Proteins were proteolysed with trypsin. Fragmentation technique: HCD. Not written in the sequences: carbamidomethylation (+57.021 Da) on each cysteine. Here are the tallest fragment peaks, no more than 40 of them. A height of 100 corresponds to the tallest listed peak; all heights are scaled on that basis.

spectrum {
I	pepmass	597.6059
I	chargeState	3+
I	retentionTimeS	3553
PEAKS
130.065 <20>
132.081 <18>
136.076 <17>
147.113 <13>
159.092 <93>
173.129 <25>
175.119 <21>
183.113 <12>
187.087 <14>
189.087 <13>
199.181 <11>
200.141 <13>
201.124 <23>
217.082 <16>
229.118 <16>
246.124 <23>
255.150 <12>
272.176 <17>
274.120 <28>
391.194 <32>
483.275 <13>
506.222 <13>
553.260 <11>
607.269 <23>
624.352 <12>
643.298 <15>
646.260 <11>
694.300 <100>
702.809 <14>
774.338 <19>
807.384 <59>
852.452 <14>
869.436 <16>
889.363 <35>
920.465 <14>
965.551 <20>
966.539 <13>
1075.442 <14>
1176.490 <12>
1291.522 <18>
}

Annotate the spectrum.
m/z 147.113: y1
m/z 483.275: y4
m/z 643.298: y5
m/z 774.338: y6
m/z 889.363: y7
m/z 1075.442: y8
m/z 1176.490: y9
m/z 1291.522: y10
m/z 646.260: y10++
m/z 702.809: y11++
m/z 201.124: b2
m/z 694.300: y11-NH3++
m/z 183.113: b2-H2O
m/z 173.129: a2
m/z 229.118: internal LD
m/z 246.124: internal SW-CO
m/z 274.120: internal SW
m/z 159.092: immonium W

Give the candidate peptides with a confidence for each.
LSWLDTWDMCHAQK (0.99)
Further peaks fit a co-eluting peptide: TDGPTVINALISTDSER (3+), giving y1 175.119, b2 217.082, y3 391.194, y4 506.222, y5 607.269, y7 807.384, b9 869.436, y8 920.465